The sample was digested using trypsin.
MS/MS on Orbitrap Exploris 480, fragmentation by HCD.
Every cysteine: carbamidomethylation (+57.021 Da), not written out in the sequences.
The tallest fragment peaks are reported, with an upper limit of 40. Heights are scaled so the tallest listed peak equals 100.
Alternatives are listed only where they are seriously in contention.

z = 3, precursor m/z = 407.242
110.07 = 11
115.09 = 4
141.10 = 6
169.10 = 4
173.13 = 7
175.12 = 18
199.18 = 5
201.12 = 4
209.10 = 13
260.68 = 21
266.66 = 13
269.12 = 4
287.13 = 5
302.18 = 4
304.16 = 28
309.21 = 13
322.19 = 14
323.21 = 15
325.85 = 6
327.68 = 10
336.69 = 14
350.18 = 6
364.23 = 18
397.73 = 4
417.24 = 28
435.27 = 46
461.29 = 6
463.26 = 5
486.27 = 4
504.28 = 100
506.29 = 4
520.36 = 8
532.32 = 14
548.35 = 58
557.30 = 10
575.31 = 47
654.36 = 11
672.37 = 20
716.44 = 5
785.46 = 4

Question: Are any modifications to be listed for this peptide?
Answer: Nope.

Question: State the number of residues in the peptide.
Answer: A total of 11 residues.

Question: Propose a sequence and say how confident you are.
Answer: LIHALPASLER
P(correct): 99%

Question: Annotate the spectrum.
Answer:
ion	m/z
imm(H)	110.07
internal-PA-CO	141.10
internal-PA	169.10
internal-SL-CO	173.13
y1	175.12
a2	199.18
internal-SL	201.12
internal-HA	209.10
y2-NH3	287.13
y2	304.16
internal-IHA	322.19
b6^2	323.21
y6-H2O^2	327.68
y6^2	336.69
b3	364.23
y3	417.24
b4	435.27
y4-H2O	486.27
y4	504.28
a5	520.36
b5	548.35
y5-H2O	557.30
y5	575.31
y6-H2O	654.36
y6	672.37
b7	716.44

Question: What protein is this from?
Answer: fMet-Leu-Phe receptor (FPR1, P21462), residues 312 to 322.

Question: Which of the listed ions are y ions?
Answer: y1, y2, y3, y4, y5 and y6.

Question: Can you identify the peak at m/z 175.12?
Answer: The peak at m/z 175.12 is assigned to y1, which represents the last residue (R), charge 1+.